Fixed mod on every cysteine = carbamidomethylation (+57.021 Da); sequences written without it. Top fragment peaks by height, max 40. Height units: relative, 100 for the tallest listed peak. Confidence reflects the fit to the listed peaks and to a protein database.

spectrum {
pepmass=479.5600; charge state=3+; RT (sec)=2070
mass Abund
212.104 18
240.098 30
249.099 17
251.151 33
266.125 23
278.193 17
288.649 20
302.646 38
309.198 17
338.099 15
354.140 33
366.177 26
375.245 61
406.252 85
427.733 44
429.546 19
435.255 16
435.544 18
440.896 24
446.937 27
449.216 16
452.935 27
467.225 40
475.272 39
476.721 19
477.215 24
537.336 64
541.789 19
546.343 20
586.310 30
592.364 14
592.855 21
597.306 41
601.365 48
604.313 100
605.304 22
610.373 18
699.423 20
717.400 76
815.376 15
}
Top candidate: QQDLHLES[Phospho]PQR[Label:13C(6)]
ID confidence: 0.99
PTMs: phosphorylation on S8 and a heavy SILAC label on R11
Molecular formula: C50[13C]6H92N19O23P
Theoretical neutral mass: 1435.6552 Da
Mass error: +2.0 ppm
Share of listed intensity explained: 49%
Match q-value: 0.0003
Taxon: Homo sapiens
Neutral mass: 1435.658 Da
Order not shown by the fragments: Q1-L4, L6-S8, Q10-R11
Labelled peaks: 604.313 y5-H3PO4; 406.252 y3; 717.400 y6-H3PO4; 427.733 y7-H3PO4^2; 467.225 b4-H2O; 475.272 y4-H3PO4; 302.646 b5-H2O^2; 251.151 int. LH; 354.140 b3-H2O; 240.098 b2-NH3; 366.177 int. DLH; 541.789 y9-H3PO4^2; 476.721 y7^2; 309.198 y2; 815.376 y6

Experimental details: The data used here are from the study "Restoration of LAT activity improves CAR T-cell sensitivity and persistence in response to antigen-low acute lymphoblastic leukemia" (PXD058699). The biological source of the sample is Homo sapiens. Experimental condition: strain: Jurkat (CD22BBz CAR clone) co-incubated with NALM6; material: cells; time: 15 min co-incubation; extract: phosphopeptides (TiO2 and Fe-NTA enrichment); fraction: high pH fraction 6. The digest was prepared with trypsin. Which instrument and fragmentation? Q Exactive HF-X and HCD.